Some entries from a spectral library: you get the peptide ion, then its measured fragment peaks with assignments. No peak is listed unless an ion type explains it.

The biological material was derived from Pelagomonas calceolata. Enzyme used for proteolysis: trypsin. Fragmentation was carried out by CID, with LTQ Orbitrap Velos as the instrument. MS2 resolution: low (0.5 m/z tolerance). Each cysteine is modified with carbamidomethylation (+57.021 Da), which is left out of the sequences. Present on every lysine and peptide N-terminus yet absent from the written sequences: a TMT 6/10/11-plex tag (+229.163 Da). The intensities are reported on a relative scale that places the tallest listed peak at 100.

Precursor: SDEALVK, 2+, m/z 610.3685
289.17 6 a1
317.21 11 b1
376.30 91 y1
377.23 15 y1 isotope
414.28 5 b2-H2O
432.23 100 b2
433.22 18 b2 isotope
475.38 46 y2
476.37 12 y2 isotope
561.30 55 b3
562.27 12 b3 isotope
588.39 10 y3
632.36 36 b4
633.38 12 b4 isotope
659.54 46 y4
660.52 15 y4 isotope
745.44 52 b5
746.45 21 b5 isotope
770.62 12 y5-H2O
771.70 6 y5-H2O isotope
788.58 54 y5
789.59 23 y5 isotope
826.41 8 b6-H2O
844.55 42 b6
845.57 16 b6 isotope
885.57 4 y6-H2O
903.58 16 y6
904.68 9 y6 isotope
Chance of being right: 0.99

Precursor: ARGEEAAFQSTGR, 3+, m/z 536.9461
175.07 25 y1
229.22 14 b2^2
322.27 50 b4^2
333.21 15 y3
386.81 96 b5^2
420.26 72 y4
421.27 16 y4 isotope
422.28 67 b6^2
440.34 14 b2-NH3
457.80 100 b7^2
497.44 14 b3-NH3
514.52 26 b3
548.33 39 y5
549.28 13 y5 isotope
595.51 94 b9^2
629.84 25 b10-H2O^2
638.94 32 b10^2
695.41 74 y6
696.39 24 y6 isotope
755.45 33 b5-NH3
756.46 14 b5-NH3 isotope
766.48 28 y7
767.47 13 y7 isotope
837.46 36 y8
838.46 20 y8 isotope
843.54 13 b6
914.49 23 b7
915.50 14 b7 isotope
1061.59 14 b8
Chance of being right: 0.99

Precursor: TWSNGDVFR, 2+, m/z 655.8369
322.36 4 y2
331.38 14 b1
404.32 4 y3-NH3
421.28 83 y3
422.22 18 y3 isotope
489.42 5 a2
499.29 3 b2-H2O
517.36 10 b2
586.38 4 b3-H2O
593.43 5 y5
604.40 8 b3
794.62 14 y7
795.66 6 y7 isotope
890.51 100 b6
891.49 37 b6 isotope
980.55 17 y8
981.51 13 y8 isotope
989.55 19 b7
990.57 9 b7 isotope
1136.74 12 b8
1137.67 8 b8 isotope
Chance of being right: 0.99